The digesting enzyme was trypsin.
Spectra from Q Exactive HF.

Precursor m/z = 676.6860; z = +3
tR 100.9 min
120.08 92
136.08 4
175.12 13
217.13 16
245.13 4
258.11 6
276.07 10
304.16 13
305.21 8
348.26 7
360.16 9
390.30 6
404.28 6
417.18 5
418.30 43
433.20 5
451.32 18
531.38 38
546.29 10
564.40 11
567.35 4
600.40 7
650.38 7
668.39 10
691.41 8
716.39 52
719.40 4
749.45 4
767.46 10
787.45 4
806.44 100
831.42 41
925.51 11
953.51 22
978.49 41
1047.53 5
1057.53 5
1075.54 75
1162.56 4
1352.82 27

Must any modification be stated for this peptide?
Yes, this peptide has a TMTpro tag on the N-terminus and carbamidomethylation on C3.

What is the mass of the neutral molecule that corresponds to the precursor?
2027.036 Da, found by subtracting 1.00728 from the m/z and multiplying the difference by 3.

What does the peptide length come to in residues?
Number of residues: 14.

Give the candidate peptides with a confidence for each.
[+304.2071]-LIC[+57.0215]DFPFDGLLEER - 0.99

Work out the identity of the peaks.
- 120.08: Imm-F
- 175.12: y1
- 217.13: internal-FP-CO
- 245.13: internal-FP
- 276.07: internal-C[+57.0215]D
- 304.16: y2
- 305.21: tag ion
- 360.16: internal-DFP
- 390.30: a1
- 417.18: internal-PFDG
- 418.30: b1
- 433.20: y3
- 531.38: b2
- 546.29: y4
- 691.41: b3
- 716.39: y6
- 806.44: b4
- 831.42: y7
- 925.51: a5
- 953.51: b5
- 978.49: y8
- 1057.53: y9-H2O
- 1075.54: y9

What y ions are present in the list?
y1, y2, y3, y4, y6, y7, y8 and y9.

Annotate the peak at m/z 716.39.
It is y6 at m/z 716.39: the last 6 residues (GLLEER), charge 1+.

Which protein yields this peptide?
VPS39 subunit of HOPS complex (Vps39, A0A0G2KA50), residues 677 to 690.

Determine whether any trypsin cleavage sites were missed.
None were missed.